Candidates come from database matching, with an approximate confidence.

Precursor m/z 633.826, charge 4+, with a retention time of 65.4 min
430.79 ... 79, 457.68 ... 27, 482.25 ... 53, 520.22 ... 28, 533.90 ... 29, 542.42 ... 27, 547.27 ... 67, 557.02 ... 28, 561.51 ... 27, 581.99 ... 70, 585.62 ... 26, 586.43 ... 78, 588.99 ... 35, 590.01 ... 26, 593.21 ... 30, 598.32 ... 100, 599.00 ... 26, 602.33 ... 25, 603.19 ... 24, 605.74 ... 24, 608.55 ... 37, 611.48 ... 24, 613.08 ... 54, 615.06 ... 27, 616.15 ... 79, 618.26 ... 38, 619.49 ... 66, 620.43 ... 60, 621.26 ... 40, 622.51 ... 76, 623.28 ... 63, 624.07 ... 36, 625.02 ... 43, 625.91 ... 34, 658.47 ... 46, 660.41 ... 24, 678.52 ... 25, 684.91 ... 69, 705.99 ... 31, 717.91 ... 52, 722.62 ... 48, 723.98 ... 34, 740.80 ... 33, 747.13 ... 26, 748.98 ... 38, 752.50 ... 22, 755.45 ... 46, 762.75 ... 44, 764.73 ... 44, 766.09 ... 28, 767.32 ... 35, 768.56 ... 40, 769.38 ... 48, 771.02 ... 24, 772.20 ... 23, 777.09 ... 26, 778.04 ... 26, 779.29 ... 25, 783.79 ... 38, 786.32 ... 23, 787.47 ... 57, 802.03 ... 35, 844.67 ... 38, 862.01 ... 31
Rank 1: GDPIVFDTDEQPRAETTLEALSK - 0.90
Modified residues: none | Molecular formula: C109H174N28O41 | Calculated mass: 2531.2391 Da | Backbone bonds with an ion: 5 of 22 | Observed mass: 2531.275 Da | Residues whose order the peaks leave open: G1-T8, D9-E10, P12-T17, E19-K23
What each peak is:
mz,ion
547.27,y(5)
660.41,y(6)
658.47,y(12)++
722.62,y(13)++
844.67,y(15)++

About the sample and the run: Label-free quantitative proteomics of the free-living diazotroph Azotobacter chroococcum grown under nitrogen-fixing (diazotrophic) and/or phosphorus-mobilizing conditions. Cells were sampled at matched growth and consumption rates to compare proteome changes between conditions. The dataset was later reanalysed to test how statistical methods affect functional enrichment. Sample conditions: organism: Azotobacter chroococcum; strain: NCIMB 8003; material: cells. Protein cleavage by trypsin. The measurements used Orbitrap Fusion as the mass spectrometer and CID for fragmentation. Fragment tolerance: 0.5 m/z.